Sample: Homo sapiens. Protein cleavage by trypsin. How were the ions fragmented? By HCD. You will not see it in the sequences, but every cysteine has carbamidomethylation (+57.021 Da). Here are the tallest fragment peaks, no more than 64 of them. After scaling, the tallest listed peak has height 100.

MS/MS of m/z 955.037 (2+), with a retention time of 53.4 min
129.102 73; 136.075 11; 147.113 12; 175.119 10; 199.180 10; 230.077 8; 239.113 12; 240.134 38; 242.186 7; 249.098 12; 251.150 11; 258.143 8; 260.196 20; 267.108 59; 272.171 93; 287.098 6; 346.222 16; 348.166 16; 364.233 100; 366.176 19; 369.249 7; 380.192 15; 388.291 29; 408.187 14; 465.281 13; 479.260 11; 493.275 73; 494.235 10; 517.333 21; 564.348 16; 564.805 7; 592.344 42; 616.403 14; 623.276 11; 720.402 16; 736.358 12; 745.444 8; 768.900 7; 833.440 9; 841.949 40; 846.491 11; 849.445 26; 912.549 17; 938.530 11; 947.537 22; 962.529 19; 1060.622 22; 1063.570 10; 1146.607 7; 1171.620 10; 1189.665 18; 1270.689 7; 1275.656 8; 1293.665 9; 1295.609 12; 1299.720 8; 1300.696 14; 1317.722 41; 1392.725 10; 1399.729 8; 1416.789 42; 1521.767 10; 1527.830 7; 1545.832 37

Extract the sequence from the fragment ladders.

For precursor m/z 955.037 and charge 2+: neutral mass 1908.059 Da.

We read the y series from the C-terminus, starting from water plus a proton (19.018):
y1 147.113: +128.095 = K
y2 260.196: +113.083 = L/I
y3 388.291: +128.095 = K
y4 517.333: +129.042 = E
y5 616.403: +99.070 = V
y6 745.444: +129.041 = E
y7 846.491: +101.047 = T
y8 947.537: +101.046 = T
y9 1060.622: +113.085 = L/I
y10 1189.665: +129.043 = E
y11 1317.722: +128.057 = Q
y12 1416.789: +99.067 = V
y13 1545.832: +129.043 = E
Difference between MH+ and the last y ion: 363.23 = residues left unassigned

b ions read from the N-terminal end; the starting point is a proton (1.007):
b(n) 364.233: +363.226 = residues left unassigned
b(n) 493.275: +129.042 = E
b(n) 592.344: +99.069 = V
b(n) 720.402: +128.058 = Q
b(n) 849.445: +129.043 = E
b(n) 962.529: +113.084 = L/I
b(n) 1063.570: +101.041 = T
b(n) 1293.665: +230.095 = a gap (could be E + T, or M + V, in either order)
b(n) 1392.725: +99.060 = V
b(n) 1521.767: +129.042 = E
From the end of the b ladder to the whole peptide (MH+, less water): 369.29 = residues left unassigned

These steps get as far as <gap 363.226>EVQELTTEVEKLK, leaving the gaps open. L stands for leucine or isoleucine, which have the same mass.

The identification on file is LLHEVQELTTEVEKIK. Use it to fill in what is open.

Gap 363.226 -> LLH (363.227)
Total: 1908.057 Da calculated, 1908.059 Da from the precursor.

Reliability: 99%
Assigned peaks: y1-H2O at 129.102, y1 at 147.113, a2 at 199.180, int HE-CO at 239.113, int EK-H2O at 240.134, y2-H2O at 242.186, int HE-H2O at 249.098, int LH at 251.150, int EK at 258.143, y2 at 260.196, int HE at 267.108, b3-H2O at 346.222, int HEV-H2O at 348.166, b3 at 364.233, int HEV at 366.176, int LHE at 380.192, y3 at 388.291, a4 at 465.281, int LHEV at 479.260, b4 at 493.275, int HEVQ at 494.235, y4 at 517.333, a5 at 564.348, b5 at 592.344, y5 at 616.403, b6 at 720.402, y6 at 745.444, y14-NH3++ at 833.440, y14++ at 841.949, y7 at 846.491, b7 at 849.445, y8 at 947.537, b8 at 962.529, y9 at 1060.622, b9 at 1063.570, b10-H2O at 1146.607, y10 at 1189.665, b11-H2O at 1275.656, b11 at 1293.665, y11-H2O at 1299.720, y11-NH3 at 1300.696, y11 at 1317.722, b12 at 1392.725, y12 at 1416.789, b13 at 1521.767, y13-H2O at 1527.830, y13 at 1545.832